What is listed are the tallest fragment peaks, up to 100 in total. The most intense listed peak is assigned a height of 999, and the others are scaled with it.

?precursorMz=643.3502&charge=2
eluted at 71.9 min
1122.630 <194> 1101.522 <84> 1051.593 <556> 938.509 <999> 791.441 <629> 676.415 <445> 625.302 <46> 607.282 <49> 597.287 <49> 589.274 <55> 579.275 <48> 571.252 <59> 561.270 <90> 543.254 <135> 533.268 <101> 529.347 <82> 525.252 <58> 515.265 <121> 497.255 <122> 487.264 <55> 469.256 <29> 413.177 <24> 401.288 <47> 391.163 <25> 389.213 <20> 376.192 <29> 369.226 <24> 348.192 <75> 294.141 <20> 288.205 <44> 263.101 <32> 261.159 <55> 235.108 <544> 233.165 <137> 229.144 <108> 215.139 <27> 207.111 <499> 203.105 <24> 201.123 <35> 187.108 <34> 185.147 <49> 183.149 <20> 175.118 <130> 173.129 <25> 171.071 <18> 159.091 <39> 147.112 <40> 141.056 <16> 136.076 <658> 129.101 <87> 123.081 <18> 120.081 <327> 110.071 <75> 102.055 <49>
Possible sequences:
- YALFDFQILR, probability 99%
Modifications: none
Formula: C63H92N14O15
Mass error: -0.6 ppm
Matched peaks:
ion	m/z
y1	175.118
y2	288.205
y3	401.288
y4	529.347
y5	676.415
y6	791.441
y7	938.509
y8	1051.593
y9	1122.630
b2	235.108
b3	348.192
a2	207.111
int(LF-CO)	233.165
int(LF)	261.159
int(FD)	263.101
int(DFQ)	391.163
immonium F	120.081
immonium Y	136.076

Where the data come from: Enzymatic digestion was performed using trypsin.